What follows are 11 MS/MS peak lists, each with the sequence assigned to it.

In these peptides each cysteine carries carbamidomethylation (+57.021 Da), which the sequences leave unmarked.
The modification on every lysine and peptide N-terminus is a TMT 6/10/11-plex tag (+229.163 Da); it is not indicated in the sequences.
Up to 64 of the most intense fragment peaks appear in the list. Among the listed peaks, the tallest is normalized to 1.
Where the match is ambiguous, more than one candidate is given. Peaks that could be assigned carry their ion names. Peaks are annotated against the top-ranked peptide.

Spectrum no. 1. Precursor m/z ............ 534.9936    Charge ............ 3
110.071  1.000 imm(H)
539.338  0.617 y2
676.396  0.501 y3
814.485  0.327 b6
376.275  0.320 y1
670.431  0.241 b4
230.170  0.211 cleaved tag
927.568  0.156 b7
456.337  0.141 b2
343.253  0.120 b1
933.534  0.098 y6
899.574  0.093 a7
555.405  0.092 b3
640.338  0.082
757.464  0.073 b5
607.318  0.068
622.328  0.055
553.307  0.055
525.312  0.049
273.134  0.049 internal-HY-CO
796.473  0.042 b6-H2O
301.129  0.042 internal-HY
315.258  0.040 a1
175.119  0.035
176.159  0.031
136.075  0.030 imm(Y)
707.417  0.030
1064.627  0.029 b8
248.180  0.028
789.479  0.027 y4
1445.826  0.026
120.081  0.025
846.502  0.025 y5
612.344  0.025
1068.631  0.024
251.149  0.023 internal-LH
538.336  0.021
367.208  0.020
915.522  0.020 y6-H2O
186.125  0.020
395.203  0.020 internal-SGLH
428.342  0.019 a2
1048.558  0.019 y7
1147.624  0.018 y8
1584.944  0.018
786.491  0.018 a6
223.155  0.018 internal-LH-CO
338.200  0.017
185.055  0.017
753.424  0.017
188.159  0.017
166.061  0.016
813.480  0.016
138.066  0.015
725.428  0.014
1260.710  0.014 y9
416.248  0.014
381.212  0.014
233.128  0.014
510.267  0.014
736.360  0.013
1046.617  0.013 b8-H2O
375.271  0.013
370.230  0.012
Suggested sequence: LIVDSGLHYK (almost certain)

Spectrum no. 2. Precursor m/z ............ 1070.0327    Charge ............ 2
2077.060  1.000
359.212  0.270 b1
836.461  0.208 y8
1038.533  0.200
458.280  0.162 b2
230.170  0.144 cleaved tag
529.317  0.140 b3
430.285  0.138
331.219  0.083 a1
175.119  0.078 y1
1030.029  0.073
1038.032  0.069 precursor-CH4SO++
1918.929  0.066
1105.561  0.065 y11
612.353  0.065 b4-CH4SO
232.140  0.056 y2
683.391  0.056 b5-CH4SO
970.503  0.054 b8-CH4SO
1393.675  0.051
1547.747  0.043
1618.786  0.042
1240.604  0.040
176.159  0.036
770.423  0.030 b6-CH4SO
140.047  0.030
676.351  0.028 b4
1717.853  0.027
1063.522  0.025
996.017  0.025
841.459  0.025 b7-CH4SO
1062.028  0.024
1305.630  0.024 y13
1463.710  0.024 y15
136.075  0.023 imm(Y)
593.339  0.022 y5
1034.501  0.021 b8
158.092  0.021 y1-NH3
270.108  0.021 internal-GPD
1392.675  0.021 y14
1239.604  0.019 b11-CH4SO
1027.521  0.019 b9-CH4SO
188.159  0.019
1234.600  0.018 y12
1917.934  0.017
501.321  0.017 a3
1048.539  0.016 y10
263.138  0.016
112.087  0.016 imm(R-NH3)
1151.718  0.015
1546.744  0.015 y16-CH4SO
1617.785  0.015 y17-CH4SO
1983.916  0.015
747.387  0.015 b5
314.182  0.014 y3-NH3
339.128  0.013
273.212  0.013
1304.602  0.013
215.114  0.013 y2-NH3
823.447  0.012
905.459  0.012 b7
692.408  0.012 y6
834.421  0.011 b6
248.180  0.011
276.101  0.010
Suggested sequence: EVAM(ox)ASAEGPDGSVYVVGR (almost certain)

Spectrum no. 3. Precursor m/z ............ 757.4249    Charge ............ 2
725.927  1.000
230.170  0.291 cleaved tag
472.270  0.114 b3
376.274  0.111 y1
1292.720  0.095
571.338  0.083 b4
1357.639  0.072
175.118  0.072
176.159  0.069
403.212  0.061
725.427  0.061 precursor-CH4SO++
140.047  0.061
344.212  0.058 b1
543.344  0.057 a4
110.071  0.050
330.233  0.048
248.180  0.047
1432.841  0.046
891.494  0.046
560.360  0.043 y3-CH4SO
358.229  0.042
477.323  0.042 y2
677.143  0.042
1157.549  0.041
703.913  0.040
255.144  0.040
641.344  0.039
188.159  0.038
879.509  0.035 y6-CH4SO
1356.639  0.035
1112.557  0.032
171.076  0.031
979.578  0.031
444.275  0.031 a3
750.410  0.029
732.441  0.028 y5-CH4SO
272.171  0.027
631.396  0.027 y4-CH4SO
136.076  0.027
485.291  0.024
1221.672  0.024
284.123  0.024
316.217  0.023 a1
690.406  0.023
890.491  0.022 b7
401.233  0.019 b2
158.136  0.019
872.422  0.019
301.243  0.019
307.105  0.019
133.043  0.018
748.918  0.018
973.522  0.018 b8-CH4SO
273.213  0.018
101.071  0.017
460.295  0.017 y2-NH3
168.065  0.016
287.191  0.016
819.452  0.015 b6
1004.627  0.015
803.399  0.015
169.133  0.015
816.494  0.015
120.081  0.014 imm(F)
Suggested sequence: NGAVFTAM(ox)TK (almost certain)

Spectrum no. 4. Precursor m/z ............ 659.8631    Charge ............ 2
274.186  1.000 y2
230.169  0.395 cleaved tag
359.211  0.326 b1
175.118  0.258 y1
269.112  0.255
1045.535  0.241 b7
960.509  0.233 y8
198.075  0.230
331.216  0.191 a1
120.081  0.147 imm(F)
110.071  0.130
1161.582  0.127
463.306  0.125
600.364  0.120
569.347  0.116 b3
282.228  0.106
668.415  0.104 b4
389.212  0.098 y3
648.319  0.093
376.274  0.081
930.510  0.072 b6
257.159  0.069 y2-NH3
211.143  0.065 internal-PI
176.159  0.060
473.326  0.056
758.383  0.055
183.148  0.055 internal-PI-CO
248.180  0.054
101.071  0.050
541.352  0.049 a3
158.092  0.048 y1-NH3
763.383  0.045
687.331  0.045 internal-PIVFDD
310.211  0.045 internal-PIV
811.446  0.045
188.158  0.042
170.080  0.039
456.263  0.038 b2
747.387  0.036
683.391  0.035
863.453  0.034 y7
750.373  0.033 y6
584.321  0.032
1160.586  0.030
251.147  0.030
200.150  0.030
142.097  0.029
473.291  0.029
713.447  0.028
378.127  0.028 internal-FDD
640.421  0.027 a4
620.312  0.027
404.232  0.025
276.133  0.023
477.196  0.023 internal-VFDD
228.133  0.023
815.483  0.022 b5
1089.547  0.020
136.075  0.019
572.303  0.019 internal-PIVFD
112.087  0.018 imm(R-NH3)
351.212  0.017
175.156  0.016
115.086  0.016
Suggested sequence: EPIVFDDVR (almost certain)

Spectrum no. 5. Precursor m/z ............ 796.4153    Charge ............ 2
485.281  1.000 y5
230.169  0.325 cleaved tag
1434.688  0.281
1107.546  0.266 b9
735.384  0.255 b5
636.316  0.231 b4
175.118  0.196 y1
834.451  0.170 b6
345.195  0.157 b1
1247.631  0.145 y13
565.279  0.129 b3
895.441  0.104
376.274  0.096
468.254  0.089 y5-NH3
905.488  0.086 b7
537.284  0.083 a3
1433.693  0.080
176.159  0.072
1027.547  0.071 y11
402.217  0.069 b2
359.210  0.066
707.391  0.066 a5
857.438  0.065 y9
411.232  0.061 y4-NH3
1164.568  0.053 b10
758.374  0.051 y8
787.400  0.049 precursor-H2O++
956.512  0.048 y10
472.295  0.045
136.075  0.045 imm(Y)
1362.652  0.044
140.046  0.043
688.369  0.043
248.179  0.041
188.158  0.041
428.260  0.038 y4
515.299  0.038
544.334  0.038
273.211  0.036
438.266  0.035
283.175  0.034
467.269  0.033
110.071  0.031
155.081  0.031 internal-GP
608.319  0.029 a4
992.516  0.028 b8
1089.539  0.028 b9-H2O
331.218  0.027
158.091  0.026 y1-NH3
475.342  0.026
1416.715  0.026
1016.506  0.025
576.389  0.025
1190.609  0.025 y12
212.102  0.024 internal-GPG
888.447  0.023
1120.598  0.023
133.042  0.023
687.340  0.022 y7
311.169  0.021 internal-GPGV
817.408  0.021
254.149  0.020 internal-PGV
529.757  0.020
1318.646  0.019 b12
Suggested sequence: DGYAVVASDGPGVR (almost certain)

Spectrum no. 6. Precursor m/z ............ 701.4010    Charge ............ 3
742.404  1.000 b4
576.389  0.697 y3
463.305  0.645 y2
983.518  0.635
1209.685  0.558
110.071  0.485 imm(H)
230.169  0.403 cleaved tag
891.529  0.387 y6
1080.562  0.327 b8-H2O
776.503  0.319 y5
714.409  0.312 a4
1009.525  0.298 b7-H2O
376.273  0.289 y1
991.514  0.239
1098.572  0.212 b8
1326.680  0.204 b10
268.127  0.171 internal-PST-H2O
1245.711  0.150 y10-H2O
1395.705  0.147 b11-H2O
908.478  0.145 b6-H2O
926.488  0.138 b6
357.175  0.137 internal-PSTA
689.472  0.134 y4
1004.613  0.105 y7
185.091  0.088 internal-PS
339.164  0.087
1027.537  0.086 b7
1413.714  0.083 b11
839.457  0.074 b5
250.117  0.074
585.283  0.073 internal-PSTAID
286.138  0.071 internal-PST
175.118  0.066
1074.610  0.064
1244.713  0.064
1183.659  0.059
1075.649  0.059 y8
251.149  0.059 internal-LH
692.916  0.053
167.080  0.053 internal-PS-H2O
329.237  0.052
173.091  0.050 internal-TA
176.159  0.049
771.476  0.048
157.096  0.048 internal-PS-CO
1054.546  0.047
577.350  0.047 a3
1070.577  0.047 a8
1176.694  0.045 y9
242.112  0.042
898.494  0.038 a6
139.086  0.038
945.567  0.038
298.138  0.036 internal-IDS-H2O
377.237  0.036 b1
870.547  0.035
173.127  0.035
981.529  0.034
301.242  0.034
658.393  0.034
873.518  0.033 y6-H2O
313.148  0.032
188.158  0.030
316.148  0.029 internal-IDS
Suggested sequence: FDLHPSTAIDSILSK (almost certain)

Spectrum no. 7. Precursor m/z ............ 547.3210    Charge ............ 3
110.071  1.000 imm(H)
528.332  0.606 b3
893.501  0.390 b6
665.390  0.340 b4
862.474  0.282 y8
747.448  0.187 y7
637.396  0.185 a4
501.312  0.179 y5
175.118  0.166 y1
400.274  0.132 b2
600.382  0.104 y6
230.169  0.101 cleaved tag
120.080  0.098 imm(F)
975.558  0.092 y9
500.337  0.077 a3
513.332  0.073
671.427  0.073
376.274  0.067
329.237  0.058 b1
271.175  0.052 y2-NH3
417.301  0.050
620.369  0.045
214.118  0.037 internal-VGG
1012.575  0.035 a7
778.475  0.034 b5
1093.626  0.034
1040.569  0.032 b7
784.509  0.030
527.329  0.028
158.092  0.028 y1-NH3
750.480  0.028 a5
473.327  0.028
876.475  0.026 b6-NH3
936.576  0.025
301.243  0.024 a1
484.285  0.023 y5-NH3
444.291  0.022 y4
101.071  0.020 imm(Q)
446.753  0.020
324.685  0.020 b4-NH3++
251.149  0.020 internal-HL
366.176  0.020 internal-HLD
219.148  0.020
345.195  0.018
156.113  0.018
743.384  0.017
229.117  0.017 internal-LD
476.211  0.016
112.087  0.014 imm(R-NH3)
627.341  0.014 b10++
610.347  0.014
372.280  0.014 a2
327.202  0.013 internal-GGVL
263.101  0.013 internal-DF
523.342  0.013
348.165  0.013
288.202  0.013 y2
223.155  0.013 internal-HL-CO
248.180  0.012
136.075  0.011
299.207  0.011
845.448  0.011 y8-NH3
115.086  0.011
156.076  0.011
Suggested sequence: VAQHLDFVGGVLR (almost certain)

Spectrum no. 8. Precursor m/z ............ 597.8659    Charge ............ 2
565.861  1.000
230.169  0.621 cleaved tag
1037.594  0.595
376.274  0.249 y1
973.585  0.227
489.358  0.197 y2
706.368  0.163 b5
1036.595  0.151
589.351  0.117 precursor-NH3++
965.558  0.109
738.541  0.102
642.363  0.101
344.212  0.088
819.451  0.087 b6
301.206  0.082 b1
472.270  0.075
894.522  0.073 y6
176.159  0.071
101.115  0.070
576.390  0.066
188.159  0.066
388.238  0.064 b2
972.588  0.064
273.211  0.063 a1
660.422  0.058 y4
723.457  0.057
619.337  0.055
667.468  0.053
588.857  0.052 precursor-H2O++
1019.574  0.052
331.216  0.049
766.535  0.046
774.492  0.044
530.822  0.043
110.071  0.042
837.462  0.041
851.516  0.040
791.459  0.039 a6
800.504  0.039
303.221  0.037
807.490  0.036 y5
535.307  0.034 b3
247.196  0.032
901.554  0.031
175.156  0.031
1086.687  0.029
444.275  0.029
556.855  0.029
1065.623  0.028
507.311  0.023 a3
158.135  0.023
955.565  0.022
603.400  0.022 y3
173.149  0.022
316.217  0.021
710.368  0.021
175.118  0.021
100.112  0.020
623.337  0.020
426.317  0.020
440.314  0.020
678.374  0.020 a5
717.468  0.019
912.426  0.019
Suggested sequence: ASFGNIK (almost certain)

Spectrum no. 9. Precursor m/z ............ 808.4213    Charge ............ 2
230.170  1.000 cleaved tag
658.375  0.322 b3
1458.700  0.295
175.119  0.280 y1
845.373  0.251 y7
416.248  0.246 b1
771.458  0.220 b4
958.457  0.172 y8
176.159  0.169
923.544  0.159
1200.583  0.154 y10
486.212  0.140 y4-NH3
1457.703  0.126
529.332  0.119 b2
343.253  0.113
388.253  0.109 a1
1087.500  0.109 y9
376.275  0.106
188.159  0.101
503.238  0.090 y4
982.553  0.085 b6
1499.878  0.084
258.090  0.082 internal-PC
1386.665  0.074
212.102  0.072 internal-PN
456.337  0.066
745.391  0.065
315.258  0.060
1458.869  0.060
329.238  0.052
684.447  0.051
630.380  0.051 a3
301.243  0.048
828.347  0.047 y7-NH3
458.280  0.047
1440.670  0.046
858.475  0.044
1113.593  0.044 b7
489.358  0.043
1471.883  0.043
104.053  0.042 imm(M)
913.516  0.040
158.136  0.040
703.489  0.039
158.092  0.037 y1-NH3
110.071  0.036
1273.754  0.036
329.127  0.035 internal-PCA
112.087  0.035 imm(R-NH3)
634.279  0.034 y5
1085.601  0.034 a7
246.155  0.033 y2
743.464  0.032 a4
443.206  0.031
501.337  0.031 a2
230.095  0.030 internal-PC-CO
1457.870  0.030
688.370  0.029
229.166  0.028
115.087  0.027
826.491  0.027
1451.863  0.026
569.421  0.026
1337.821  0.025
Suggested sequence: WLELPNMPCAR (almost certain)

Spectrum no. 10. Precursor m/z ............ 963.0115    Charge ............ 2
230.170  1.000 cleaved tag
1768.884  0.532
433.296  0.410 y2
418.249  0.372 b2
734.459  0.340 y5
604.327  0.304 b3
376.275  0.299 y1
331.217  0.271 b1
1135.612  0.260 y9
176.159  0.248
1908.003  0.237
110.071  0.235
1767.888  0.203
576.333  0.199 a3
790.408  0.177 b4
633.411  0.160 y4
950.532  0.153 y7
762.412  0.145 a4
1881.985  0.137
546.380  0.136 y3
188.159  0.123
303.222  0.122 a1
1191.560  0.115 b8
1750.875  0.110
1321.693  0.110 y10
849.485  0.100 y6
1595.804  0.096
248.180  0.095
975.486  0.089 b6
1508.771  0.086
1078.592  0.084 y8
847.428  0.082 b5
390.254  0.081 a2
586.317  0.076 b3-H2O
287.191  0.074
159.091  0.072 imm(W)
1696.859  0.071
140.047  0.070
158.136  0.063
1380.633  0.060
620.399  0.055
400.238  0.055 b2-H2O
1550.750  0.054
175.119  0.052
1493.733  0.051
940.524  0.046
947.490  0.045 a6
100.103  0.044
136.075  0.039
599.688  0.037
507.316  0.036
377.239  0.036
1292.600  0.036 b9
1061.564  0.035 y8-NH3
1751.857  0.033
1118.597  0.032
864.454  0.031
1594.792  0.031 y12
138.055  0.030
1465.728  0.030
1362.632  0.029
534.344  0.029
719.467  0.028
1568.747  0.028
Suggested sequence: TSWWGQTDTSLGK (almost certain)

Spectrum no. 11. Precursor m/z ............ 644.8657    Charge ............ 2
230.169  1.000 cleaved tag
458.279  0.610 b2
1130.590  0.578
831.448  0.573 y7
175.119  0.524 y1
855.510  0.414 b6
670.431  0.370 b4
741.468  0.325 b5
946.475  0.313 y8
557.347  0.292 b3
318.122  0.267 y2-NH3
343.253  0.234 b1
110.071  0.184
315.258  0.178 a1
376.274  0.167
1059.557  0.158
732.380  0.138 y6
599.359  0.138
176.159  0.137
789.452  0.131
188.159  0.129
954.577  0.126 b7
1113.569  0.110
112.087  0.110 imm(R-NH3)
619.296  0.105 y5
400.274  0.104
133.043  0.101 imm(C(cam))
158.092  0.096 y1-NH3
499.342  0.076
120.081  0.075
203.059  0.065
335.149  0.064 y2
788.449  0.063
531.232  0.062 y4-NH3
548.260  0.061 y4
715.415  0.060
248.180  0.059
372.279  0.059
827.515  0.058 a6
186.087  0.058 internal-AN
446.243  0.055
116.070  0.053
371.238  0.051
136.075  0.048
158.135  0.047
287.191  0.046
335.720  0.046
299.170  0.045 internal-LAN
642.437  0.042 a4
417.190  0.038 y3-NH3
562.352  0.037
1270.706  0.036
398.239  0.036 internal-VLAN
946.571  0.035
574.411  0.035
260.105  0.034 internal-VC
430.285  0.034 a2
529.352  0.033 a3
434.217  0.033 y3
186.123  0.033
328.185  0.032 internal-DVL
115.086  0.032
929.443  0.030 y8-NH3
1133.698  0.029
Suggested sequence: LDVLANVCR (almost certain)

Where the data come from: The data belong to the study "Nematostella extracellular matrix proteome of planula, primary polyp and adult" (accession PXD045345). Sample organism: Nematostella vectensis. Proteolysis: trypsin. Mass spectrometer used: Q Exactive.